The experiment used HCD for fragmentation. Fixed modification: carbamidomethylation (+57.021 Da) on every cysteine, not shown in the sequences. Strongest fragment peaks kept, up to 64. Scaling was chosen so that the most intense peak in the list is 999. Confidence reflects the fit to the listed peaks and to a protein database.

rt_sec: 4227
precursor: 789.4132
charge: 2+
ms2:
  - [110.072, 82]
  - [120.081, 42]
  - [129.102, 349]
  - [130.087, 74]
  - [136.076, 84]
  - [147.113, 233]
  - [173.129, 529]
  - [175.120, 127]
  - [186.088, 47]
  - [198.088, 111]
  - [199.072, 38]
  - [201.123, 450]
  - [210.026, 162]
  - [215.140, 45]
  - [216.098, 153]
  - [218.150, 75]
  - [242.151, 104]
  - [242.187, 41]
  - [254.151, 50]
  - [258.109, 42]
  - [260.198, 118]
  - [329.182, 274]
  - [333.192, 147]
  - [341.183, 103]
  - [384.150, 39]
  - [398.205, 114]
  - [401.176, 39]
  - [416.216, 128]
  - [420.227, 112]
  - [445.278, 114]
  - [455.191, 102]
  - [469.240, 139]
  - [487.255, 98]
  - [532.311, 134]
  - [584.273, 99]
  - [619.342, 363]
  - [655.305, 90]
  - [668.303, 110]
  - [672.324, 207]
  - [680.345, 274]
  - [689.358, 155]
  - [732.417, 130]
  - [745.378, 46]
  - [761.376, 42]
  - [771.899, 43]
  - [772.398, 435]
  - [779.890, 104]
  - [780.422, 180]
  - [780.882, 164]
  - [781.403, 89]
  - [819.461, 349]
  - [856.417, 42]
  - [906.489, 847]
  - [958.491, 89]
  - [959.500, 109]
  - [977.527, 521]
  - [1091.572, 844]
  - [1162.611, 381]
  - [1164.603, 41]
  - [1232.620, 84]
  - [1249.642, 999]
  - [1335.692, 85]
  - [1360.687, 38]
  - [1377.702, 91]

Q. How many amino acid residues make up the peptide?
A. A total of 16 residues.

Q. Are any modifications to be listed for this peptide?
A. No, nothing to report.

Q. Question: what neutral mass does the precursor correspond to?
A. It comes to 1576.812 Da, via (m/z − 1.00728) × 2.

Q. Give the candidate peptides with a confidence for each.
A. {"SLQSANASSLSSGQLK": "high, 99%"}

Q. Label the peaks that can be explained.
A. 129.102 y(1)-H2O+, 130.087 y(1)-NH3+, 147.113 y(1)+, 173.129 a(2)+, 186.088 internal AN, 198.088 internal QS-H2O, 201.123 b(2)+, 216.098 internal QS, 242.151 internal LQ, 242.187 y(2)-H2O+, 260.198 y(2)+, 329.182 b(3)+, 398.205 b(4)-H2O+, 401.176 internal QSAN, 416.216 b(4)+, 445.278 y(4)+, 469.240 b(5)-H2O+, 487.255 b(5)+, 532.311 y(5)+, 584.273 b(6)-NH3+, 619.342 y(6)+, 655.305 b(7)-NH3+, 680.345 y(14)-H2O++, 689.358 y(14)++, 819.461 y(8)+, 906.489 y(9)+, 977.527 y(10)+, 1091.572 y(11)+, 1162.611 y(12)+, 1232.620 y(13)-NH3+, 1249.642 y(13)+, 1360.687 y(14)-NH3+, 1377.702 y(14)+

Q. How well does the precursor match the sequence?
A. Expected m/z 789.4101; deviation +3.9 ppm.

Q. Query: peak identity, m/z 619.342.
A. The signal at m/z 619.342 corresponds to y(6)+, namely the last 6 residues (SSGQLK), charge 1+.

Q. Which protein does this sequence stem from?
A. Activity-dependent neuroprotector homeobox protein (ADNP, Q9H2P0), residues 393 to 408.

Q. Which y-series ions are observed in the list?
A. y1, y2, y4, y5, y6, y8, y9, y10, y11, y12, y13 and y14.